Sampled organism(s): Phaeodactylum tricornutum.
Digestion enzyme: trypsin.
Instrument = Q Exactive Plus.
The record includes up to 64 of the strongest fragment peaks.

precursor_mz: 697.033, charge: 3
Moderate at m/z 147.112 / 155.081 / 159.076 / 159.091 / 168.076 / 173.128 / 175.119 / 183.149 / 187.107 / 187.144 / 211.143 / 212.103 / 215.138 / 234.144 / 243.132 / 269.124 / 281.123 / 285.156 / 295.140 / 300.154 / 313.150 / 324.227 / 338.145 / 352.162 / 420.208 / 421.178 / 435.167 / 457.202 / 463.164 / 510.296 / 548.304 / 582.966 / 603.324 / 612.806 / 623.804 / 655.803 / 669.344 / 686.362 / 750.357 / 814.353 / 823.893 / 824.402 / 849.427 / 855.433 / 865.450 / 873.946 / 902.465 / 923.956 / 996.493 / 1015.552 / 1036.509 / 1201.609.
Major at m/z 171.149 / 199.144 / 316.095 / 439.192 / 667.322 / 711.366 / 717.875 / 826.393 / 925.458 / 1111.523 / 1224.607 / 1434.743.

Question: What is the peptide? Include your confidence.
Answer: VVSGPGGTPIIE[Carbamidomethyl]VDYKGESK 0.90

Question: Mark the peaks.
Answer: y1 at 147.11 | y2 at 234.14 | y4 at 420.21 | y5 at 548.30 | y6 at 711.37 | y7 at 826.39 | y8 at 925.46 | y9 at 1111.52 | y10 at 1224.61 | y10^2 at 612.81 | y11^2 at 669.34 | y12 at 1434.74 | y12^2 at 717.88 | y16^2 at 873.95 | y17^2 at 902.47 | b2 at 199.14 | b17-NH3^2 at 855.43 | a2 at 171.15 | internal GP at 155.08 | internal GT at 159.08 | internal PI-CO at 183.15 | internal VS at 187.11 | internal PI at 211.14 | internal GPG at 212.10 | internal GPGG at 269.12 | internal IE[Carbamidomethyl] at 300.15 | internal PGGT at 313.15 | internal PII at 324.23

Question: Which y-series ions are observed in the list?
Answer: y1, y2, y4, y5, y6, y7, y8, y9, y10, y11, y12, y16 and y17.